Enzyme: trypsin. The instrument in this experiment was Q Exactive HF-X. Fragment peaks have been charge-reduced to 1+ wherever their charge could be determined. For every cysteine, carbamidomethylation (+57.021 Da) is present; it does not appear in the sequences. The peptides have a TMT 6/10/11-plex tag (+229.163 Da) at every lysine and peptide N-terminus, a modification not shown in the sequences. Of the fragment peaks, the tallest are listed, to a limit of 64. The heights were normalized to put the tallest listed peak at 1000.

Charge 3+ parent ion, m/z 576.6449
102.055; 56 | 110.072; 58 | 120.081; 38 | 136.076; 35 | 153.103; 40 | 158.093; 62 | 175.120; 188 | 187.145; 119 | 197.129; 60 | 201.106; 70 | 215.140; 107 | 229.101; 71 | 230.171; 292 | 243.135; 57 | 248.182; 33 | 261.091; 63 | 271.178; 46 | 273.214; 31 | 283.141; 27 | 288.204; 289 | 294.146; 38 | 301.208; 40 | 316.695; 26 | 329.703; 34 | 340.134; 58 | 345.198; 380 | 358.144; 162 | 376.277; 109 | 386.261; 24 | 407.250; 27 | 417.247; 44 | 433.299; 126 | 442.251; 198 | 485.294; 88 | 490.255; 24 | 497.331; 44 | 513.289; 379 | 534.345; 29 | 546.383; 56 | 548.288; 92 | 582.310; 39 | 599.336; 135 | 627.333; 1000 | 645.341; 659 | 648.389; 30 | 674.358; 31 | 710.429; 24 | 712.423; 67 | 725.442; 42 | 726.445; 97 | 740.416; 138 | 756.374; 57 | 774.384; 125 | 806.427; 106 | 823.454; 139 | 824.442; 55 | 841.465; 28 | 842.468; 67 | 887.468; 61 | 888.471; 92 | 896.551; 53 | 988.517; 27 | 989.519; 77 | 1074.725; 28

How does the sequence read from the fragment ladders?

Precursor m/z = 576.6449, charge = 3+, neutral mass = 1726.913 Da.

y ladder from the C-terminus, baseline water + proton = 19.018:
y1 175.120: +156.102 = R
y2 288.204: +113.084 = L/I
y3 417.247: +129.043 = E
y4 548.288: +131.041 = M
y5 645.341: +97.053 = P
y6 774.384: +129.043 = E
y7 887.468: +113.084 = L/I
y8 988.517: +101.049 = T
Subtracting the last y ion from MH+: 739.40 = residues left unassigned

b series (read from the N-terminus; start 1.007, a proton):
b1 345.198: +344.191 = D with the terminal +229.16
b2 442.251: +97.053 = P
b3 513.289: +71.038 = A
b4 627.333: +114.044 = N
b5 740.416: +113.083 = L/I
b6 841.465: +101.049 = T

For the matched peptide, DPANITLEPMEIR, the calculated mass is 1726.913 Da. The mass differences alone cannot distinguish L from I.

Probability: 99%
Annotated peaks:
102.06 → E immonium
158.09 → y1-17
175.12 → y1
187.15 → int. IT-28
197.13 → int. IT-18
201.11 → int. PM-28
215.14 → int. IT
229.10 → int. PM
230.17 → whole tag
243.14 → int. LE
261.09 → int. ME
271.18 → y2-17
283.14 → int. PAN
288.20 → y2
340.13 → int. EPM-18
345.20 → b1
358.14 → int. EPM
417.25 → y3
442.25 → b2
485.29 → a3
513.29 → b3
548.29 → y4
599.34 → a4
627.33 → b4
645.34 → y5
712.42 → a5
740.42 → b5
756.37 → y6-18
774.38 → y6
823.45 → b6-18
824.44 → b6-17
841.47 → b6
887.47 → y7
988.52 → y8